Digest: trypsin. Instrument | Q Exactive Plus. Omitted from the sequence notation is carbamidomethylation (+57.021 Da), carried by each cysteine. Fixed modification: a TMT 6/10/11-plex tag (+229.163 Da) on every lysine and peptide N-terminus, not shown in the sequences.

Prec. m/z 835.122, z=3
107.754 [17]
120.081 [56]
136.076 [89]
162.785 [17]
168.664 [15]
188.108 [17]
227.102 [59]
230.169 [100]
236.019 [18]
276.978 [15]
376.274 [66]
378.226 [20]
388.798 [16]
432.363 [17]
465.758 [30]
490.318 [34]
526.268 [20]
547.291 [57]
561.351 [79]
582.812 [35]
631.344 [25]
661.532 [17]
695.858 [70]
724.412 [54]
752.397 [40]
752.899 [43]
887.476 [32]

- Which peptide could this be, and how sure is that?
  RHPYFYAPELLYYANK
Conf.: almost certain, 99%

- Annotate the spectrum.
    376.274 y1+
  490.318 y2+
  561.351 y3+
  724.412 y4+
  887.476 y5+
  465.758 b5++
  547.291 b6++
  582.812 b7++
  631.344 b8++
  695.858 b9++
  752.397 b10++
  227.102 internal PE
  120.081 imm. F
  136.076 imm. Y
  230.169 cleaved tag
  752.899 b10++ iso1